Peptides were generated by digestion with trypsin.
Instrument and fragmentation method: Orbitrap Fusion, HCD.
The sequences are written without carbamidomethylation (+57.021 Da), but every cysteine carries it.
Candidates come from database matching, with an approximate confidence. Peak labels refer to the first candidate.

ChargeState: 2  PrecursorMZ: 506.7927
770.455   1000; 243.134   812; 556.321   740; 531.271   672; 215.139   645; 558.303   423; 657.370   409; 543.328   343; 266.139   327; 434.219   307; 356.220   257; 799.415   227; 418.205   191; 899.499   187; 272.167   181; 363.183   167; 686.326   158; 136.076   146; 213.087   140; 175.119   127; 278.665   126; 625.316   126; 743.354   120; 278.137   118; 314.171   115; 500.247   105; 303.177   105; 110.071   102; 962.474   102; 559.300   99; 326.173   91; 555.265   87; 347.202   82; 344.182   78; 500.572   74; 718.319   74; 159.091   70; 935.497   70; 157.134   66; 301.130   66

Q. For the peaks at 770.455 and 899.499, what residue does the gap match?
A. Delta = 129.044; match: glutamate (E) (residue mass 129.043).

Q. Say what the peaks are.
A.
175.119	y1
556.321	y6
278.665	y6++
657.370	y7
770.455	y8
899.499	y9
243.134	b2
356.220	b3
215.139	a2
326.173	int(ELT-H2O)
344.182	int(ELT)

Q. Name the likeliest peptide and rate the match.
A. IELTPGAGVR (firm)

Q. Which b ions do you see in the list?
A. b2 and b3.